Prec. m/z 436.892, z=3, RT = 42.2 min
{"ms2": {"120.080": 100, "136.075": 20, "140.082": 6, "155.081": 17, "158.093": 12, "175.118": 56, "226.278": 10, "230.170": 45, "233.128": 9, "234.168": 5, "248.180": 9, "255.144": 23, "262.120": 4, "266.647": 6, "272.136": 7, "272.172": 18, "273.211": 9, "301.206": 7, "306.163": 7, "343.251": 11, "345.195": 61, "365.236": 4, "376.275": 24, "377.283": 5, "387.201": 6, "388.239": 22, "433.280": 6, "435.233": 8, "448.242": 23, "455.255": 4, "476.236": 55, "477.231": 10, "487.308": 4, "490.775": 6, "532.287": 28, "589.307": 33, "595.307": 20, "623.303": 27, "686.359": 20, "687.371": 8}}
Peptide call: [TMT6plex]-DMFPGPYPR
Assignment confidence: 0.99
Calculated monoisotopic mass: 1307.6535 Da; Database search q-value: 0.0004; Source protein: NADH dehydrogenase [ubiquinone] 1 beta subcomplex subunit 8, mitochondrial (NDUFB8, O95169); Organism: Homo sapiens
Labelled peaks: Imm-F (120.080) | Imm-Y (136.075) | internal-PG (155.081) | y1-NH3 (158.093) | y1 (175.118) | whole tag (230.170) | y2-NH3 (255.144) | y4(2+) (266.647) | y2 (272.172) | b1 (345.195) | y3 (435.233) | a2 (448.242) | b2 (476.236) | y4 (532.287) | y5 (589.307) | a3 (595.307) | b3 (623.303) | y6 (686.359)

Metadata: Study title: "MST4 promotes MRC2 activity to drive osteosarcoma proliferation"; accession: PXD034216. The material is from Homo sapiens. Conditions of this sample: strain: SaOS-2; material: osteosarcoma cells; tmt mix: MST4 overexpression and empty vector control, three replicates each. The sample was digested using trypsin. These are HCD spectra acquired on Orbitrap Fusion.